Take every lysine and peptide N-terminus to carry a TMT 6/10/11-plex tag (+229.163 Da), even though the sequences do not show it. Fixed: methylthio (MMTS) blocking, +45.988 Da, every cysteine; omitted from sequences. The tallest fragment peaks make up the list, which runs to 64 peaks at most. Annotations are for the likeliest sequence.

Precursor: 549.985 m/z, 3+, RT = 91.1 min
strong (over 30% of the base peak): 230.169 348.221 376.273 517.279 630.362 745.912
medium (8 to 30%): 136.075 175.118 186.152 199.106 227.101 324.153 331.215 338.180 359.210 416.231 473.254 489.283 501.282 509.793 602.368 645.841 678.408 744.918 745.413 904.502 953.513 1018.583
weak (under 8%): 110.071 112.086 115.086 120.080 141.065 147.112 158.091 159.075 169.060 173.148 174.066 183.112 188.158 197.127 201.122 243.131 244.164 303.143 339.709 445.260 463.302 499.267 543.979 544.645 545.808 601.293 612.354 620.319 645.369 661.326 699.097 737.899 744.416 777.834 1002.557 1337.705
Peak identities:
376.273	y1
348.221	y3^2
1018.583	y6
509.793	y6^2
645.369	y9^2
359.210	b1
416.231	b2
517.279	b3
630.362	b4
953.513	b7
678.408	y3-NH3
339.709	y3-NH3^2
904.502	y5-NH3
501.282	y6-NH3^2
499.267	b3-H2O
612.354	b4-H2O
331.215	a1
489.283	a3
602.368	a4
543.979	precursor-H2O^3
141.065	internal-GT-H2O
159.075	internal-GT
199.106	internal-PE-CO
227.101	internal-PE
324.153	internal-PPE
112.086	imm R-NH3
136.075	imm Y
230.169	whole tag
First choice: EGTIPPEYRK
Estimated confidence: 0.98
PTMs: only the fixed ones
Calculated mass: 1646.9398 Da
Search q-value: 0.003
Neutral mass: 1646.933 Da
Order not fixed by the main ion series: P5-E7, Y8-R9

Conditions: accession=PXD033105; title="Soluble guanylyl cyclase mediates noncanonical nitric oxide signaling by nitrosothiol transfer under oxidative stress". The study covers Mus musculus and Rattus norvegicus. The protease here was trypsin. The mass spectrometer used for acquisition was Q Exactive HF.